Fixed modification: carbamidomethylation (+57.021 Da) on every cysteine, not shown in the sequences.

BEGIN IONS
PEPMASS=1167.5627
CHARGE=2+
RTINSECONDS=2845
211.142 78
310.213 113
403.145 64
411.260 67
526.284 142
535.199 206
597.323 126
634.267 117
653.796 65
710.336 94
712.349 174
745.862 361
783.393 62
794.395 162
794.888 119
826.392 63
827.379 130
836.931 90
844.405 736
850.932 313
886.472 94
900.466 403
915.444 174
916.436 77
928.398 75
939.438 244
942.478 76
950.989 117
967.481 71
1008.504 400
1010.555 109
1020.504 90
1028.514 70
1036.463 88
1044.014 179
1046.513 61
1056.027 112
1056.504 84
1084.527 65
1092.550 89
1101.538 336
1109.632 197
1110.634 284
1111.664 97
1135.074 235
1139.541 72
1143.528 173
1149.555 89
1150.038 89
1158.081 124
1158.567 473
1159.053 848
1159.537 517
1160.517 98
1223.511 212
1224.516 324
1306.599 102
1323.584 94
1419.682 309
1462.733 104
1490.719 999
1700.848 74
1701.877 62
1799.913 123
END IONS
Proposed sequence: GWSFGIRHSDYLAPLVTDADN (95%)
Modified residues: none
Formula: C105H152N28O33
Theoretical neutral mass: 2333.1077 Da
Error: +1.4 ppm
Intensity explained: 64%
Backbone bonds with an ion: 12 of 20
Observed mass: 2333.111 Da
Residues whose order the peaks leave open: G1-S9
Ion assignments:
| m/z | ion |
|---|---|
| 211.142 | internal PL |
| 310.213 | internal PLV |
| 403.145 | internal TDAD |
| 411.260 | internal PLVT |
| 526.284 | internal PLVTD |
| 535.199 | y5 |
| 597.323 | internal PLVTDA |
| 634.267 | y6 |
| 653.796 | b11²⁺ |
| 710.336 | b12²⁺ |
| 745.862 | b13²⁺ |
| 794.395 | b14²⁺ |
| 826.392 | y8-H2O |
| 827.379 | y8-NH3 |
| 844.405 | y8 |
| 850.932 | b15²⁺ |
| 900.466 | b16²⁺ |
| 915.444 | y9 |
| 942.478 | b17-NH3²⁺ |
| 950.989 | b17²⁺ |
| 1008.504 | b18²⁺ |
| 1028.514 | b9 |
| 1044.014 | b19²⁺ |
| 1101.538 | b20²⁺ |
| 1143.528 | b10 |
| 1158.567 | precursor-H2O²⁺ |
| 1159.053 | precursor-NH3²⁺ |
| 1306.599 | b11 |
| 1419.682 | b12 |
| 1490.719 | b13 |
| 1700.848 | b15 |
| 1799.913 | b16 |

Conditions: The sample: run type: standard. Fragmentation method: HCD. Material: synthetic peptides.